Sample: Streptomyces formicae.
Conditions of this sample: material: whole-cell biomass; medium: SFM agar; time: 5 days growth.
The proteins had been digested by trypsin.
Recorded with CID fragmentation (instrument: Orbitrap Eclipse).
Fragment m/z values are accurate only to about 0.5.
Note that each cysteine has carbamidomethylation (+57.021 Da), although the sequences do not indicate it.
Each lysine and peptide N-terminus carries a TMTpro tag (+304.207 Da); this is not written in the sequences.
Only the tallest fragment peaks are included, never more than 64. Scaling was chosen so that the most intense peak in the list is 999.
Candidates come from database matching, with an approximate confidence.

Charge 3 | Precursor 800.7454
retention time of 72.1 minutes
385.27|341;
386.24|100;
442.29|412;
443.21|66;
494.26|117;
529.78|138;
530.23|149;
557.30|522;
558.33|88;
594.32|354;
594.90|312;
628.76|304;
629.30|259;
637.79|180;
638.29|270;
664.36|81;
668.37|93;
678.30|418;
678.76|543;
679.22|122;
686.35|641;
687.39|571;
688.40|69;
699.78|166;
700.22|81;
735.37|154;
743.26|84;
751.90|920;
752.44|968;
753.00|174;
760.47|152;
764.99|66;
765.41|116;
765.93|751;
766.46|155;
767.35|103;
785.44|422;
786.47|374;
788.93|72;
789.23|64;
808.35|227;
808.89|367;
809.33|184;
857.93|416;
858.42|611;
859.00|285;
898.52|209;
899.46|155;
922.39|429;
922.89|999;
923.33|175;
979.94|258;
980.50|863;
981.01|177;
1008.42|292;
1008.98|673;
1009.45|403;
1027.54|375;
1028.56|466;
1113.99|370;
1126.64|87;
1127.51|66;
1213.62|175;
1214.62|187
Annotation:
y3 +PLR	385.27
y5 +DG	557.30
y6 +E	686.35
y7 +V	785.44
y8 +L	898.52
y9 +E	1027.54
y10 +V	1126.64
y11 +S	1213.62
y14^2+ +DAE	764.99
b6^2+	494.26
b7^2+ +A	529.78
b8^2+ +E	594.32
b9^2+ +S	638.29
b11^2+ +VE	751.90
b12^2+ +L	808.89
b13^2+ +V	858.42
b14^2+ +E	922.89
b16^2+ +DG	1008.98
b18^2+ +PL	1113.99
y6-18	668.37
y4 or b1	442.29
b15^2+ or y18^2+	979.94
y5 13C	558.33
y8 13C	899.46
y10 13C	1127.51
Interpretation: HTDLTDAESVELVEDGPLR (secure, 99%)
Formula: C96[13C]7H167N25[15N]2O38; Calculated monoisotopic mass: 2399.2141 Da; Intensity explained: 45%; Species: Streptomyces formicae; Order not shown by the fragments: H1-T5, D15-G16, P17-L18